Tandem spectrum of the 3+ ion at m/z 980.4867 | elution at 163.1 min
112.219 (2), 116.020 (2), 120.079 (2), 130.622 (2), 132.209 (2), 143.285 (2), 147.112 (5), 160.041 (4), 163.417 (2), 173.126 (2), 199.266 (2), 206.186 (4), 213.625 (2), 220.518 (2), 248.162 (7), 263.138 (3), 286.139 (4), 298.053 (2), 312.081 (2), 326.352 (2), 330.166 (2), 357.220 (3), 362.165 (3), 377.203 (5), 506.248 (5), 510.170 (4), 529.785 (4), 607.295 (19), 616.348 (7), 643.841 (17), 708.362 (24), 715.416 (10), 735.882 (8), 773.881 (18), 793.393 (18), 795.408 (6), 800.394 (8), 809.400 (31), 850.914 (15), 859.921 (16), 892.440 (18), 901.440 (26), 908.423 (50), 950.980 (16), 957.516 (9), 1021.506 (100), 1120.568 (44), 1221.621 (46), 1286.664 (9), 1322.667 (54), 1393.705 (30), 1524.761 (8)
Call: [Delta:H(2)C(2)]-KKGEFVGNATLDEMATTVLDSVTEETK
P(correct): 85%
Theoretical neutral mass: 2938.4481 Da
Intensity explained: 87%
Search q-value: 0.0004
Protein: Piwi domain-containing protein (HPBE_LOCUS10154, A0A183FQV4)
Location: 73-99
Taxon: Heligmosomoides polygyrus
Order taken from the database: K1-F5, G7-A9, L11-D12, S21-V22
Assignments: 1021.51 -> y(9)+, 1322.67 -> y(12)+, 908.42 -> y(8)+, 1221.62 -> y(11)+, 1120.57 -> y(10)+, 809.40 -> b(15)++, 1393.71 -> y(13)+, 901.44 -> b(17)-H2O++, 708.36 -> b(13)++, 607.30 -> y(5)+, 773.88 -> b(14)++, 793.39 -> y(7)+, 643.84 -> b(12)++, 950.98 -> b(18)-H2O++, 859.92 -> b(16)++, 850.91 -> b(16)-H2O++, 715.42 -> b(6)+, 957.52 -> b(9)+, 1286.66 -> b(12)+, 800.39 -> b(15)-H2O++, 248.16 -> y(2)+, 616.35 -> b(5)+, 506.25 -> y(4)+, 377.20 -> y(3)+, 147.11 -> y(1)+, 529.79 -> b(10)++, 120.08 -> immonium F, 330.17 -> internal TLD

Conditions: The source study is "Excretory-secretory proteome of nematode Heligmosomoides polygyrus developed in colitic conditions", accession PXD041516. Derived from Heligmosomoides polygyrus bakeri. Experimental condition: material: excretory-secretory products; time: L4 stage (6 days post infection). The enzyme used for digestion was trypsin. The peptides were measured on LTQ Orbitrap Elite.